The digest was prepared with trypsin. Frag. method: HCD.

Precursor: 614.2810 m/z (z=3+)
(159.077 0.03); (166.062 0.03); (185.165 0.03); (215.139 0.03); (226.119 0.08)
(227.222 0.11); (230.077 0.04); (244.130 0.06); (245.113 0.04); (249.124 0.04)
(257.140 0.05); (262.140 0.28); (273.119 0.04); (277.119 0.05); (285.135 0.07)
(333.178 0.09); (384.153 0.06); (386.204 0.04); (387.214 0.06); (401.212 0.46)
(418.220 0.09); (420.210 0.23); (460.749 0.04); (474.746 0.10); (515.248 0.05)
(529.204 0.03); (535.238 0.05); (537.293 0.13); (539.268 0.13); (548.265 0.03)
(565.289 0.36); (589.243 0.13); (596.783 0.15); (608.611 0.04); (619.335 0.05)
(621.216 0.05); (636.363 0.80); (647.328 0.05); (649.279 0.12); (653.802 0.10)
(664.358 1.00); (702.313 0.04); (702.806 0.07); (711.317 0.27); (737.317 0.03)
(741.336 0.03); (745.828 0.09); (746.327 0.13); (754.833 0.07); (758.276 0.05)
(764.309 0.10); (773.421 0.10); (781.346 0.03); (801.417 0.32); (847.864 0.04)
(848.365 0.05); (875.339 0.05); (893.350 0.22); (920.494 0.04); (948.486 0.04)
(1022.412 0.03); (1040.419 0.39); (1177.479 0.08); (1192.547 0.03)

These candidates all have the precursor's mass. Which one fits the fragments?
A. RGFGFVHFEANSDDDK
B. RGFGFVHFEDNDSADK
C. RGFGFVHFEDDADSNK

The answer is B, RGFGFVHFEDNDSADK.

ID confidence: secure
Fragment annotation: y2 = 262.140; y3 = 333.178; y4 = 420.210; y5 = 535.238; y6 = 649.279; y7 = 764.309; y8 = 893.350; y9 = 1040.419; y10 = 1177.479; y10^2 = 589.243; b4 = 418.220; b5 = 565.289; b6 = 664.358; b7 = 801.417; b7^2 = 401.212; b8 = 948.486; b8^2 = 474.746; b9^2 = 539.268; b10 = 1192.547; b10^2 = 596.783; b11^2 = 653.802; b12^2 = 711.317; b13^2 = 754.833; b15^2 = 847.864; y2-18 = 244.130; y2-17 = 245.113; y8-18 = 875.339; y9-18 = 1022.412; b5-17 = 548.265; b6-17 = 647.328; b12-18^2 = 702.313; b12-17^2 = 702.806; b13-18^2 = 745.828; b14-18^2 = 781.346; a5 = 537.293; a6 = 636.363; a7 = 773.421; a8 = 920.494; precursor-17^3 = 608.611; int(SA) = 159.077; int(DN) = 230.077; int(FE-28) = 249.124; int(HF-28) = 257.140; int(FE) = 277.119; int(HF) = 285.135; int(HFED) = 529.204; b13-18^2+i = 746.327; b15^2+i = 848.365